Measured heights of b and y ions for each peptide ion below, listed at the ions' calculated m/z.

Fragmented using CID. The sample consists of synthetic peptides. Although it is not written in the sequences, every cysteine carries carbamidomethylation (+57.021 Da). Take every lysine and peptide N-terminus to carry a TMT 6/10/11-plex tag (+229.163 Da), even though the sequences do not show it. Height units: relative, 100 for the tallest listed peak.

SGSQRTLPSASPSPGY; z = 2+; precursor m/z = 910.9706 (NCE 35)
<pre>
317.202|3.0 b1
336.155|48.0 y3
374.224|2.0 b2
423.187|7.0 y4
461.256|3.0 b3
520.240|21.0 y5
528.804|3.0 b8++
572.320|9.0 b9++
589.314|6.0 b4
607.272|13.0 y6
607.838|17.0 b10++
616.817|4.0 y12++
651.354|35.0 b11++
678.309|2.0 y7
699.881|11.0 b12++
743.397|100.0 b13++
745.415|11.0 b5
765.341|1.0 y8
791.923|8.0 b14++
820.434|42.0 b15++
846.463|14.0 b6
862.394|56.0 y9
959.547|69.0 b7
975.478|8.0 y10
1056.600|4.0 b8
1076.526|1.0 y11
1143.632|11.0 b9
1214.669|41.0 b10
1232.627|9.0 y12
1301.701|76.0 b11
1360.686|3.0 y13
1398.754|1.0 b12
1447.718|5.0 y14
1485.786|41.0 b13
1504.739|12.0 y15
</pre>

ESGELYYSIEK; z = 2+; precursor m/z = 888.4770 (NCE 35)
<pre>
359.213|28.0 b1
376.276|51.0 y1
446.245|16.0 b2
503.266|15.0 b3
505.318|43.0 y2
618.402|21.0 y3
632.309|100.0 b4
705.434|80.0 y4
745.393|81.0 b5
868.498|82.0 y5
908.456|73.0 b6
1031.561|72.0 y6
1071.520|50.0 b7
1144.645|54.0 y7
1158.552|27.0 b8
1271.636|11.0 b9
1273.688|8.0 y8
1330.709|21.0 y9
1400.678|45.0 b10
1417.741|39.0 y10
</pre>

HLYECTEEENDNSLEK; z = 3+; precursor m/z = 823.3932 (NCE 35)
<pre>
322.192|2.0 b3++
367.229|4.0 b1
376.276|52.0 y1
386.713|6.0 b4++
466.729|6.0 b5++
480.313|8.0 b2
505.318|100.0 y2
524.777|2.0 y7++
581.774|22.0 b7++
589.299|4.0 y8++
618.402|59.0 y3
643.377|11.0 b3
646.295|42.0 b8++
653.820|4.0 y9++
705.434|50.0 y4
710.816|60.0 b9++
718.341|3.0 y10++
767.838|28.0 b10++
768.865|30.0 y11++
772.419|18.0 b4
825.351|2.0 b11++
848.880|2.0 y12++
882.373|64.0 b12++
913.402|2.0 y13++
925.889|93.0 b13++
932.450|9.0 b5
934.504|20.0 y6
982.431|38.0 b14++
1033.497|9.0 b6
1046.952|83.0 b15++
1048.547|34.0 y7
1162.540|19.0 b7
1177.590|9.0 y8
1291.583|11.0 b8
1306.632|6.0 y9
1420.625|10.0 b9
1435.675|2.0 y10
1649.695|2.0 b11
</pre>

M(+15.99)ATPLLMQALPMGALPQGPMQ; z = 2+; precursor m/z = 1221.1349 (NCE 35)
<pre>
377.206|2.0 b1
432.191|4.0 y4
448.243|4.0 b2
549.290|3.0 b3
646.343|4.0 b4
657.302|60.0 y6
759.427|3.0 b5
770.387|12.0 y7
841.424|3.0 y8
872.511|6.0 b6
898.445|6.0 y9
1003.552|8.0 b7
1029.486|1.0 y10
1126.538|99.0 y11
1131.610|6.0 b8
1202.647|24.0 b9
1239.622|7.0 y12
1310.660|5.0 y13
1315.732|100.0 b10
1412.784|4.0 b11
1438.718|7.0 y14
1543.825|6.0 b12
1569.759|3.0 y15
1600.846|4.0 b13
1671.883|13.0 b14
1682.843|2.0 y16
1784.967|61.0 b15
1795.927|1.0 y17
1994.027|1.0 y19
</pre>

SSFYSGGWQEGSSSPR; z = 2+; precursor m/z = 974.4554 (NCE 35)
<pre>
272.172|1.0 y2
317.202|11.0 b1
359.204|7.0 y3
404.234|24.0 b2
424.199|1.0 y8++
446.236|8.0 y4
533.268|18.0 y5
551.303|54.0 b3
574.260|2.0 y11++
590.289|90.0 y6
617.776|1.0 y12++
699.308|1.0 y13++
714.366|69.0 b4
719.332|25.0 y7
772.842|4.0 y14++
801.398|45.0 b5
847.390|26.0 y8
858.419|25.0 b6
915.441|41.0 b7
1033.470|20.0 y9
1090.491|28.0 y10
1101.520|32.0 b8
1147.513|77.0 y11
1229.579|47.0 b9
1234.545|100.0 y12
1358.621|60.0 b10
1397.608|63.0 y13
1415.643|9.0 b11
1502.675|16.0 b12
1544.676|26.0 y14
1589.707|9.0 b13
1631.708|31.0 y15
1676.739|14.0 b14
1773.792|8.0 b15
</pre>

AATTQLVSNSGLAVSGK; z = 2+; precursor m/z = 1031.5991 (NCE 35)
<pre>
301.207|3.0 b1
372.244|10.0 b2
376.276|7.0 y1
433.297|18.0 y2
473.292|15.0 b3
520.329|54.0 y3
574.340|11.0 b4
574.827|2.0 y10++
619.398|26.0 y4
690.435|35.0 y5
702.398|55.0 b5
803.519|7.0 y6
815.482|70.0 b6
860.540|27.0 y7
914.551|83.0 b7
947.572|34.0 y8
1001.583|26.0 b8
1061.615|29.0 y9
1115.626|15.0 b9
1148.647|100.0 y10
1202.658|14.0 b10
1247.716|48.0 y11
1259.679|6.0 b11
1360.800|30.0 y12
1372.763|24.0 b12
1443.800|22.0 b13
1488.858|8.0 y13
1542.869|29.0 b14
1589.906|12.0 y14
1629.901|7.0 b15
1686.922|2.0 b16
1690.954|7.0 y15
1761.991|5.0 y16
</pre>

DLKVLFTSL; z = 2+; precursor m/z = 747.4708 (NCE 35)
<pre>
320.182|1.0 y3
345.197|15.0 b1
458.281|46.0 b2
467.250|1.0 y4
514.349|95.0 b5++
587.884|77.0 b6++
638.407|100.0 b7++
681.924|38.0 b8++
815.539|9.0 b3
914.608|12.0 b4
1027.692|13.0 b5
1036.660|5.0 y7
1149.745|13.0 y8
1174.760|6.0 b6
</pre>

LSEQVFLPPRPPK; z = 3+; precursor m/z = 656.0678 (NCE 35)
<pre>
237.168|2.6 y2++
285.694|5.3 y3++
343.254|22.4 b1
363.745|3.9 y4++
376.276|43.4 y1
412.271|5.3 y5++
430.286|11.8 b2
460.798|48.7 y6++
473.328|11.8 y2
517.340|14.5 y7++
559.329|27.6 b3
570.381|61.9 y3
590.874|21.1 y8++
640.408|11.8 y9++
687.387|34.2 b4
698.911|47.4 b10++
704.437|48.7 y10++
726.482|2.6 y4
747.438|2.6 b11++
768.959|11.8 y11++
786.456|51.3 b5
795.964|2.6 b12++
812.475|85.5 y12++
823.535|9.2 y5
920.588|100.0 y6
933.524|55.3 b6
1033.672|11.8 y7
1046.608|54.0 b7
1180.740|13.2 y8
1279.809|2.6 y9
1396.815|2.6 b10
</pre>

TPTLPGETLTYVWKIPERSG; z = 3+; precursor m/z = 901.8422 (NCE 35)
<pre>
319.172|4.0 y3
331.218|14.0 b1
508.309|2.0 y7++
529.318|8.0 b3
545.268|28.0 y5
601.348|6.0 y8++
642.402|32.0 b4
650.882|6.0 y9++
658.352|14.0 y6
732.414|7.0 y10++
782.938|7.0 y11++
796.477|3.0 b6
839.480|4.0 y12++
890.004|8.0 y13++
925.519|11.0 b7
954.525|1.0 y14++
983.036|4.0 y15++
1015.610|16.0 y7
1023.587|33.0 b14++
1026.567|6.0 b8
1031.562|69.0 y16++
1080.130|34.0 b15++
1088.104|10.0 y17++
1128.656|1.0 b16++
1138.628|5.0 y18++
1139.651|5.0 b9
1187.154|100.0 y19++
1193.177|7.0 b17++
1201.689|23.0 y8
1240.699|3.0 b10
1300.757|11.0 y9
1403.762|3.0 b11
1463.821|6.0 y10
1502.830|3.0 b12
1564.869|5.0 y11
1677.953|1.0 y12
1779.000|1.0 y13
1908.043|1.0 y14
</pre>